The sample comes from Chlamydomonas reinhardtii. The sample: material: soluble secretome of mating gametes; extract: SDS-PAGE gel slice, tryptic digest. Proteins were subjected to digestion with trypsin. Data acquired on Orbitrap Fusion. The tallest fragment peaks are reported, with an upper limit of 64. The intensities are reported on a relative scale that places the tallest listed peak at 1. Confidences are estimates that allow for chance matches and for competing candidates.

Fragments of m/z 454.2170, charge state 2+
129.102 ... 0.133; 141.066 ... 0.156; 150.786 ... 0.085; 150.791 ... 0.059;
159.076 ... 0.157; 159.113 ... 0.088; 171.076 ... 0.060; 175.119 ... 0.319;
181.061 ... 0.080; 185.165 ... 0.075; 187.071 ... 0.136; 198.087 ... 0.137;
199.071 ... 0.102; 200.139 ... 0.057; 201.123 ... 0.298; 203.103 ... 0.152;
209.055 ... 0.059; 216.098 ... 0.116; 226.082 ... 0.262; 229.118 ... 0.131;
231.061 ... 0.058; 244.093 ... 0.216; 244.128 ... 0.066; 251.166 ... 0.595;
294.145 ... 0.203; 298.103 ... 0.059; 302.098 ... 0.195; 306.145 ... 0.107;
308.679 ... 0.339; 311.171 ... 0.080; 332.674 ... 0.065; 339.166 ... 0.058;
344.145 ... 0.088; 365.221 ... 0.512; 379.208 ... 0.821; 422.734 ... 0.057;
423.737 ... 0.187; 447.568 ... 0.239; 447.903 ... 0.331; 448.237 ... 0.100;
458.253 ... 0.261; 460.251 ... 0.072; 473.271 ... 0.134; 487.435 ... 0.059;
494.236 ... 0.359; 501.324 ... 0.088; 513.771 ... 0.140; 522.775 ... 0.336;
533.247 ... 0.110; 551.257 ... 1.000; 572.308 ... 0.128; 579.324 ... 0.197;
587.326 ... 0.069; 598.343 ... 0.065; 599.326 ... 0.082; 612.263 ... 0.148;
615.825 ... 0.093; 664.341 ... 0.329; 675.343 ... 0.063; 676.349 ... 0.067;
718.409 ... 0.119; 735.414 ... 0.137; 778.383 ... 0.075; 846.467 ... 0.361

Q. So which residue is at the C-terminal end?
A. Arginine, i.e. R.

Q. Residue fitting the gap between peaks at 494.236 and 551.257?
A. It works out to 57.021, which fits glycine (G) (residue mass 57.021).

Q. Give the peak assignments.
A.
175.119 y1
216.098 a2
226.082 b2-H2O
244.093 b2
332.674 y6^2+
339.166 b3-H2O
379.208 y3
494.236 y4
533.247 y5-H2O
551.257 y5
664.341 y6
778.383 y7

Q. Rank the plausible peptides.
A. ENLGDGFR
How sure: 99%

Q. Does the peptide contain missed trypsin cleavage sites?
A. None.